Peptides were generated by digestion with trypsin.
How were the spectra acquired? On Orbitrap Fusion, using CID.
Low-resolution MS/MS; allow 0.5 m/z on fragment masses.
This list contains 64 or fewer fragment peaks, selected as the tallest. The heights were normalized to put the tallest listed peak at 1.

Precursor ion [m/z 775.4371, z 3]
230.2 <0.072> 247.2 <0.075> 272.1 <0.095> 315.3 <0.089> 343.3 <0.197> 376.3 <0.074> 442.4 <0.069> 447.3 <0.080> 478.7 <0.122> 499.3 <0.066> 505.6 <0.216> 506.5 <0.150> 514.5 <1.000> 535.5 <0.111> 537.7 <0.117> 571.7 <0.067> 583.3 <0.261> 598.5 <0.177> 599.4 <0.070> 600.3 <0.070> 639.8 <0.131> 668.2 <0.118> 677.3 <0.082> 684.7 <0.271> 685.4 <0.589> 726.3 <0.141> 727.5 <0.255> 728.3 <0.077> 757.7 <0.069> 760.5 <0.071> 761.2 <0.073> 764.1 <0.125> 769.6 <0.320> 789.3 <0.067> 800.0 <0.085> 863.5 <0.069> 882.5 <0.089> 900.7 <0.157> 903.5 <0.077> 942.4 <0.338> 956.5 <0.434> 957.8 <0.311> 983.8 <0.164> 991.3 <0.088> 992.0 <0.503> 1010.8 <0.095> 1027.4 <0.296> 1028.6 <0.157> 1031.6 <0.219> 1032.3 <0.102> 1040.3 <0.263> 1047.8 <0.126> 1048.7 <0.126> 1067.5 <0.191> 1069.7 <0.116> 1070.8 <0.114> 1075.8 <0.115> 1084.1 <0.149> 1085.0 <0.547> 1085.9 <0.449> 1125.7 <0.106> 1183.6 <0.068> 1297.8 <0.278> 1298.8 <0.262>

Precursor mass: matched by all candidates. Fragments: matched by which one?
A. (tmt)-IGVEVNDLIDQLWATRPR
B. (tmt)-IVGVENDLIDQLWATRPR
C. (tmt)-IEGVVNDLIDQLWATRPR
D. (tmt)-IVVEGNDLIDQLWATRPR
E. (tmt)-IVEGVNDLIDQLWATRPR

The answer is B. Tally of matched b and y ions: 14 for A, 18 for B, 13 for C, 15 for D and 15 for E.

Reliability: almost certain, 99%
Peaks accounted for: 272.1 -> y(2)+, 315.3 -> a(1)+, 343.3 -> b(1)+, 442.4 -> b(2)+, 499.3 -> b(3)+, 514.5 -> y(8)++, 535.5 -> b(8)++, 571.7 -> y(9)++, 583.3 -> y(5)-NH3+, 598.5 -> b(4)+, 599.4 -> b(4)+ 13C, 727.5 -> b(5)+, 728.3 -> b(5)+ 13C, 769.6 -> precursor-H2O+++, 882.5 -> y(7)-NH3+, 942.4 -> y(16)++, 956.5 -> b(7)+, 1027.4 -> b(16)++, 1069.7 -> b(8)+, 1075.8 -> b(17)++, 1297.8 -> b(10)+, 1298.8 -> b(10)+ 13C